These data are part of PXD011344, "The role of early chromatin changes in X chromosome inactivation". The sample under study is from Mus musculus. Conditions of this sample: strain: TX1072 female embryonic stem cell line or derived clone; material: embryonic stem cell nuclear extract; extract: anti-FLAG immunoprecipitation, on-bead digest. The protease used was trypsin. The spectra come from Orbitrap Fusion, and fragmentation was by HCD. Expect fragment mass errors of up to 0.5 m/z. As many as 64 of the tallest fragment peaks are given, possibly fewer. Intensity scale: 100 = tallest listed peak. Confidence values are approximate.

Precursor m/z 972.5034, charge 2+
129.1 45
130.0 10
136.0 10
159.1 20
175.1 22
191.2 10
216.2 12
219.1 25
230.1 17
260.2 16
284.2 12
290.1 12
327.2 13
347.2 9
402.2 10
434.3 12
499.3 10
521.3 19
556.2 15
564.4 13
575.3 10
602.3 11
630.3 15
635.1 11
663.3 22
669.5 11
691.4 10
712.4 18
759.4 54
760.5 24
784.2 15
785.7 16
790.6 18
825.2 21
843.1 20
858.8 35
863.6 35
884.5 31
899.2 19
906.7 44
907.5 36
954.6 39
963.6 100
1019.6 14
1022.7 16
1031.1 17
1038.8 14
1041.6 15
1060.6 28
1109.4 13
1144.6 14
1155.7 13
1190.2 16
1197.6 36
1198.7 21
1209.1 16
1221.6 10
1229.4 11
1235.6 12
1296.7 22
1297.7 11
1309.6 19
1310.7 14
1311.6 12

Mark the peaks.
191.2 a_2
219.1 b_2
260.2 y_2
290.1 b_3
347.2 y_3
434.3 y_4
521.3 y_5
630.3 b_7-H2O
691.4 y_7
843.1 b_17++
863.6 y_17++
884.5 b_9
899.2 y_18++
963.6 precursor-H2O++
1060.6 y_10
1197.6 y_11
1198.7 y_11 iso1
1235.6 b_12-H2O
1296.7 y_12
1297.7 y_12 iso1

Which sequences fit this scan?
FAATGSLVHHMTGLSSSKL
Confidence: 99%
Could also be: none in contention